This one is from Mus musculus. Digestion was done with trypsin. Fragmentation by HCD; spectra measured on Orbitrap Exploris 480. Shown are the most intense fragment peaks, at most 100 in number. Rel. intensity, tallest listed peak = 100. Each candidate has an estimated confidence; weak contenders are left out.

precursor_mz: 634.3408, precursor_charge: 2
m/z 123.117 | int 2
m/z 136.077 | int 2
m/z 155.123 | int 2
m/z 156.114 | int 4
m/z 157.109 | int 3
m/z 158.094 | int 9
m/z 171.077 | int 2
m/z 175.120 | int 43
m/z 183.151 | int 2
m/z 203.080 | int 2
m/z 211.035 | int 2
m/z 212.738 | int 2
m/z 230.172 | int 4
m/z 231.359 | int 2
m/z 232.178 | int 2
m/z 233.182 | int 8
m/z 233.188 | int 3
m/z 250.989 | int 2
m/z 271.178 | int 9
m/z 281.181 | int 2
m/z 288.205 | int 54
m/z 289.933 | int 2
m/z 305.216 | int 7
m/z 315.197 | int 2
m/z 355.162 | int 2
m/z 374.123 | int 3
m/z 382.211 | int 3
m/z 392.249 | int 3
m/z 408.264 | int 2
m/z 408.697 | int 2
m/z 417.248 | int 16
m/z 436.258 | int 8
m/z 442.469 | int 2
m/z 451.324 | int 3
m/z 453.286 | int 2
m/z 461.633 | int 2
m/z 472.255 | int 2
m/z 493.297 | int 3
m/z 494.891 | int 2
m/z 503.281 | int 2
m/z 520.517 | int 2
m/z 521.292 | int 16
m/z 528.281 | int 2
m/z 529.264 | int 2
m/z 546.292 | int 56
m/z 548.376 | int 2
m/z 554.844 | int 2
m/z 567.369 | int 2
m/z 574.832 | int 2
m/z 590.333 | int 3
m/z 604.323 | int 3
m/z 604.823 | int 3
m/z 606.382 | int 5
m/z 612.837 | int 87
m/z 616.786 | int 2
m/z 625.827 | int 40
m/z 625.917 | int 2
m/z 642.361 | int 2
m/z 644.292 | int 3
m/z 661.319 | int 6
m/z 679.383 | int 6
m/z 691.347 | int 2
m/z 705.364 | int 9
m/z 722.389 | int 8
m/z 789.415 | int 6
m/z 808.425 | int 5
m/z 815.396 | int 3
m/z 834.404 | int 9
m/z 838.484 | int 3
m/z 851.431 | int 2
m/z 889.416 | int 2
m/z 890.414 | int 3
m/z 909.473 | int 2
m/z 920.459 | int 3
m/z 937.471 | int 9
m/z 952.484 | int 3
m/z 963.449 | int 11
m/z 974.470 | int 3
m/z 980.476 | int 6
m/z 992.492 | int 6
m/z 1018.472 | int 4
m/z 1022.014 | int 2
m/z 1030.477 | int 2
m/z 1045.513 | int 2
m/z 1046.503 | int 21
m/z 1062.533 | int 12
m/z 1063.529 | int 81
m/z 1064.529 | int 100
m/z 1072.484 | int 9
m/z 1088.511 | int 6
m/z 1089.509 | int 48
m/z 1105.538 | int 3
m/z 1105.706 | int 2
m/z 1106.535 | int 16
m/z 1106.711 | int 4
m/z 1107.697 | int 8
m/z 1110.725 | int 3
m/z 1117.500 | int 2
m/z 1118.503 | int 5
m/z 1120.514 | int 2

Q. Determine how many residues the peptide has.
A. Number of residues: 8.

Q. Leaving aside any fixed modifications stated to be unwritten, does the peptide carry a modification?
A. Yes. Modification(s): a TMTpro tag on the N-terminus.

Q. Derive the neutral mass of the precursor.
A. Take the m/z, subtract 1.00728, multiply what remains by 2, and you get 1266.667 Da.

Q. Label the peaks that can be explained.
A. 157.109 -> y(1)-H2O+, 158.094 -> y(1)-NH3+, 175.120 -> y(1)+, 271.178 -> y(2)-NH3+, 288.205 -> y(2)+, 305.216 -> intact tag, 392.249 -> b(1)+, 417.248 -> y(3)+, 528.281 -> y(4)-H2O+, 529.264 -> y(4)-NH3+, 546.292 -> y(4)+, 625.827 -> precursor-NH3++, 705.364 -> b(4)-NH3+, 722.389 -> b(4)+, 834.404 -> b(5)-NH3+, 851.431 -> b(5)+, 952.484 -> a(6)+, 963.449 -> b(6)-NH3+, 980.476 -> b(6)+

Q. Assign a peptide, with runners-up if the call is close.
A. (tmtpro)-SMAQEEIR (prob. 0.95)

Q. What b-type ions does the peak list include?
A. b1, b4, b5 and b6.

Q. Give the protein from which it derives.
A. ATP-binding cassette sub-family A member 2 (Abca2, P41234), residues 1093 to 1100.

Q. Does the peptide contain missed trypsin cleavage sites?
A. No.

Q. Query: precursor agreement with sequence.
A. Theory gives m/z 634.3354; the error is then +8.5 ppm.